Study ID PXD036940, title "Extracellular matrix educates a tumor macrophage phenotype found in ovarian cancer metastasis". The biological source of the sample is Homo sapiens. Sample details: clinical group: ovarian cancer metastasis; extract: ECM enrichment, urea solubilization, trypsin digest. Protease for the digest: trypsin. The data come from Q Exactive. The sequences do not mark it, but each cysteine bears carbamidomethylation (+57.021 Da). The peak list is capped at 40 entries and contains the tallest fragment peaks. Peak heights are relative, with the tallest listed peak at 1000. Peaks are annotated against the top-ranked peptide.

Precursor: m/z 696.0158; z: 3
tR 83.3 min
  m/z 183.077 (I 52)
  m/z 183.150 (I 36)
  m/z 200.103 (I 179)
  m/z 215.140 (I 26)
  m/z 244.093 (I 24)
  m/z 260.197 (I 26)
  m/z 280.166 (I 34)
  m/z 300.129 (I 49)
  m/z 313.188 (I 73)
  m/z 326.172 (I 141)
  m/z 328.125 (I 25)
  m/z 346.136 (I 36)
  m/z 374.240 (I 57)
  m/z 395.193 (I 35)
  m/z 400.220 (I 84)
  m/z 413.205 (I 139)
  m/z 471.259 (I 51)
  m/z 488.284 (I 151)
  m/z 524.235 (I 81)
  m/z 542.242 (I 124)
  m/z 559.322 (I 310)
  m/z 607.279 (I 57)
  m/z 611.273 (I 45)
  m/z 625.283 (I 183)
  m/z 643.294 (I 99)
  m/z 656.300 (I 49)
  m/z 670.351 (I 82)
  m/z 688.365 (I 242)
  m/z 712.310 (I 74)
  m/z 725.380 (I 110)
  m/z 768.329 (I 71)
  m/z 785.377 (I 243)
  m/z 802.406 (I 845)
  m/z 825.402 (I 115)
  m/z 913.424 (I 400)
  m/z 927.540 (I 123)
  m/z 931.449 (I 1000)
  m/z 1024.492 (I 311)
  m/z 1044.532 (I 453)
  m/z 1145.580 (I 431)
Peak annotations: 931.449: y8 | 802.406: y7 | 1044.532: y9 | 1145.580: y10 | 1024.492: b10-H2O | 559.322: y5 | 785.377: y7-NH3 | 688.365: y6 | 200.103: b2 | 488.284: y4 | 326.172: int(PLD) | 413.205: int(SPLD) | 725.380: b7 | 643.294: int(PLDSET) | 400.220: b4 | 670.351: y6-H2O | 313.188: b3 | 374.240: y3 | 183.077: b2-NH3 | 471.259: y4-NH3 | 300.129: int(ANN) | 280.166: y5^2 | 215.140: int(TL) | 260.197: y2 | 244.093: int(EN)
Putative peptide: AQLSPLDSETLENEANNIK
Reliability: 99%
Elemental formula: C87H144N24O35; Calculated mass: 2085.0226 Da; Matched intensity: 78%; Measured neutral mass: 2085.026 Da; Order not fixed by the main ion series: A1-Q2, P5-D7, S8-E9, I18-K19